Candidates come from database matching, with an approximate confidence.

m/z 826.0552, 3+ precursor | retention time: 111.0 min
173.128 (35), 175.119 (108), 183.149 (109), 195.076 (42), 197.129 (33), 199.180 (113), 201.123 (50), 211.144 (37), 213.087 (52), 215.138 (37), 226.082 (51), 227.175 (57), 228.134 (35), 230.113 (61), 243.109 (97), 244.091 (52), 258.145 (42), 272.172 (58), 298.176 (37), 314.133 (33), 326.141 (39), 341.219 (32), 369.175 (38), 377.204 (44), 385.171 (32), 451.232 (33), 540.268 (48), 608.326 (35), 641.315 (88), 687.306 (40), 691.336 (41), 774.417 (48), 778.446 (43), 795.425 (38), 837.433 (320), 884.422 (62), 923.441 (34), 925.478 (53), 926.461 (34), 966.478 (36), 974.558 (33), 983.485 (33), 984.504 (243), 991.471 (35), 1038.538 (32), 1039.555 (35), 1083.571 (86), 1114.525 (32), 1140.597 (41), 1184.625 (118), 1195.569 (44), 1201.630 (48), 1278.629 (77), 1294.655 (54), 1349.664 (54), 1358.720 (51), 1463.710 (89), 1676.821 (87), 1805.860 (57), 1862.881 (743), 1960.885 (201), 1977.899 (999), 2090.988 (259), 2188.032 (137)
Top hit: SSNPLN(deam)GENVNAFMVSQEERPR, fairly confident
Source protein: CLASP_N domain-containing protein (A0A3Q0KPP7)
Protein positions: 268-289
Species: Schistosoma mansoni
Fragment matches:
175.119 y1+
183.149 int. PL-CO
211.144 int. PL
226.082 int. EN-H2O
244.091 int. EN
272.172 y2+
451.232 y7++
884.422 y7-NH3+
923.441 y16-NH3++
983.485 y8-NH3+
1114.525 y9-NH3+
1278.629 y10+
1349.664 y11+
1463.710 y12+
1676.821 y14+
1805.860 y15+
1862.881 y16+
1960.885 y17-NH3+
1977.899 y17+
2090.988 y18+
2188.032 y19+

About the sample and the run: Species sampled: Schistosoma mansoni. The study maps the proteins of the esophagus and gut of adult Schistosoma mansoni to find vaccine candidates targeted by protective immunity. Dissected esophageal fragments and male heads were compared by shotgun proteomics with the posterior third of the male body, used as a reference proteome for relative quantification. The sample: material: male head; time: adult, 45 days after mouse infection; sex: male. The proteins were cleaved with trypsin.